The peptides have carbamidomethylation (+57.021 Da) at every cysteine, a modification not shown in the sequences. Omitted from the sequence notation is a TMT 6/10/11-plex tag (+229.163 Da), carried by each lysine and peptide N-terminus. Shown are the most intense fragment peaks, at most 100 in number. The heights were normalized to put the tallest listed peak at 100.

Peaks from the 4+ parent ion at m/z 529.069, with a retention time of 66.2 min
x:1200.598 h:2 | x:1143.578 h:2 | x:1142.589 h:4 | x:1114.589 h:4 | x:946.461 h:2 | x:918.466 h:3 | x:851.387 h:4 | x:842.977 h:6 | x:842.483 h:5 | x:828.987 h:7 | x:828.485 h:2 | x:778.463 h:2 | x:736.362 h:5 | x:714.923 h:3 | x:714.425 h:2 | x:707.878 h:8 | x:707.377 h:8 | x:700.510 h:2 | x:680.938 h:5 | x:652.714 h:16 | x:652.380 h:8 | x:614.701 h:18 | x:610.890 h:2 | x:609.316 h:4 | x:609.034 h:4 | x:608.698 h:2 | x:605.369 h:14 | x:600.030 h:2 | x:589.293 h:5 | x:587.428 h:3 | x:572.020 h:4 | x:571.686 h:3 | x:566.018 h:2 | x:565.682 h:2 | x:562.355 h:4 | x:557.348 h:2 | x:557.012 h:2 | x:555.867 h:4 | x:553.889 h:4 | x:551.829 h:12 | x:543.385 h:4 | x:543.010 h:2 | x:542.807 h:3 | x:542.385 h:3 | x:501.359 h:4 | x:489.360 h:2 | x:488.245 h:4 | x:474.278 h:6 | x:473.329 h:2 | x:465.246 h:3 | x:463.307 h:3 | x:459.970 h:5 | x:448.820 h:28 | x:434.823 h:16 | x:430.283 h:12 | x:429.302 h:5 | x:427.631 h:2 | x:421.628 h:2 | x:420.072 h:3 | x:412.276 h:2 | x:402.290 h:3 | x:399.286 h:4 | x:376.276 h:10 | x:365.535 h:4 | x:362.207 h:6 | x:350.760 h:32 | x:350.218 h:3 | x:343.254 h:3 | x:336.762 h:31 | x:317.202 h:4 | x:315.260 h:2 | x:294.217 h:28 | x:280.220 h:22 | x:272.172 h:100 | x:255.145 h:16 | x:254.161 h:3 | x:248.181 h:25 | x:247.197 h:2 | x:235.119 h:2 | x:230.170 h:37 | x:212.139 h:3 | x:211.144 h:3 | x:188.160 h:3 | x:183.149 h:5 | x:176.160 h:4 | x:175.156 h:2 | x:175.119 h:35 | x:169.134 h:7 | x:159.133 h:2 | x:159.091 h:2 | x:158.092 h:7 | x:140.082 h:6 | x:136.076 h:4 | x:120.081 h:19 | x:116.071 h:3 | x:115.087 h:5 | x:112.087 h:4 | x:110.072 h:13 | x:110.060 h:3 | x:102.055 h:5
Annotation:
- y1 +R, 175.119
- y2 +P, 272.172
- y4 +SE, 488.245
- y5 +T, 589.293
- y6 +F, 736.362
- y7 +D, 851.387
- y10^2 +PLR, 609.316
- y12^2 +PV, 707.377
- b1 +K, 587.428
- b1^2, 294.217
- b2 +I, 700.510
- b2^2, 350.760
- b3^2 +P, 399.286
- b4^2 +V, 448.820
- b6^2 +PL, 553.889
- b7^3 +R, 421.628
- b8^3 +D, 459.970
- b11^3 +FTS, 571.686
- b12^3 +E, 614.701
- y1-17, 158.092
- y2-18, 254.161
- y2-17, 255.145
- y10-17, 1200.598
- b8-17^2, 680.938
- int(IP-28), 183.149
- int(IP), 211.144
- Imm-E, 102.055
- Imm-R-17, 112.087
- Imm-F, 120.081
- tag ion, 230.170
- b11^3 isotope, 572.020
- y12^2 isotope, 707.878
Best hit: KIPVPLRDFTSEPR
P(correct): 99%
Other possibilities: none close
Calculated monoisotopic mass: 2112.2461 Da
Protein match: Eukaryotic translation initiation factor 2 subunit 3, Y-linked (Eif2s3y, Q9Z0N2)
Position in protein: 242-255
Species: Mus musculus
Stretches of unproven order: P5-L6

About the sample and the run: This one is from Mus musculus. Recorded for this sample: material: CD4+ T cell blasts; extract: streptavidin affinity purification; mixed: p110δ-AviTag vs control pull-down, unstimulated vs TCR-stimulated. The sample was digested using trypsin. Fragment spectra were generated by HCD and measured on Q Exactive Plus.